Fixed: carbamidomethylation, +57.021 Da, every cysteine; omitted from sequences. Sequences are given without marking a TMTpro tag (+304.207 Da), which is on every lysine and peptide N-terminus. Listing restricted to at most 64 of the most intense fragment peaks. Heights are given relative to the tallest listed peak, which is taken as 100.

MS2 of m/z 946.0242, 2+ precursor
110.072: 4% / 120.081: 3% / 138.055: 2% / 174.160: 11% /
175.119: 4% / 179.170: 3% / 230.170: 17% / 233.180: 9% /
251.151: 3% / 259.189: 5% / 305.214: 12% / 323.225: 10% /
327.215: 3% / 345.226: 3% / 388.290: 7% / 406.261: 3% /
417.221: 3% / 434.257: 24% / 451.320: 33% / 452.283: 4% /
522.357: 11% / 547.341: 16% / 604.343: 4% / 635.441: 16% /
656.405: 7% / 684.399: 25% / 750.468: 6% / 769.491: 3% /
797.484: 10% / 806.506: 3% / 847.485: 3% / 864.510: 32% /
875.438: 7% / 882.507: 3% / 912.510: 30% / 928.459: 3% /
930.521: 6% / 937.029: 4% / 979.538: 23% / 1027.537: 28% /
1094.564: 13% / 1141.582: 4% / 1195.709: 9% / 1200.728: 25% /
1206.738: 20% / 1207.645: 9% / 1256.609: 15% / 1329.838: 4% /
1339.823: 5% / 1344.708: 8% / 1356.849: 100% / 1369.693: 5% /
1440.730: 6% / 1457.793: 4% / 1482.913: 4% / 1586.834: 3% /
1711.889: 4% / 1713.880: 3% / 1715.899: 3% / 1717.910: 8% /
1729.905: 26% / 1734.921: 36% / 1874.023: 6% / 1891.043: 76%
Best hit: ELHLDN[Deamidated]NDLAK (very strong)
Modified residues: deamidation on N6 | Chemical formula: C70[13C]14H137N17[15N]4O27 | Theoretical neutral mass: 1890.0344 Da | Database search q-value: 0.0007 | From protein: Decorin (DCN, A0A9F2R0L6) | Species: Python bivittatus | Residues whose order the peaks leave open: none
Interpreted peaks:
y_1+	451.320
y_2+	522.357
y_3+	635.441
y_4+	750.468
y_5+	864.510
y_6+	979.538
y_7+	1094.564
y_8+	1207.645
y_9+	1344.708
y_10+	1457.793
b_1+	434.257
b_2+	547.341
b_3+	684.399
b_4+	797.484
b_5+	912.510
b_6+	1027.537
b_7+	1141.582
b_8+	1256.609
b_9+	1369.693
b_10+	1440.730
y_5-NH3+	847.485
a_1+	406.261
a_3+	656.405
a_4+	769.491
precursor+	1891.043
internal LH	251.151
imm. H	110.072
cleaved tag	305.214

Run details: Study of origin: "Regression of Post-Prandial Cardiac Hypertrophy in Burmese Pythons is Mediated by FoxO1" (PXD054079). Sample origin: Python bivittatus. The proteins had been digested by trypsin. Instrument | Q Exactive HF-X. Fragment m/z values are singly charged equivalents where a charge could be assigned, and as recorded otherwise.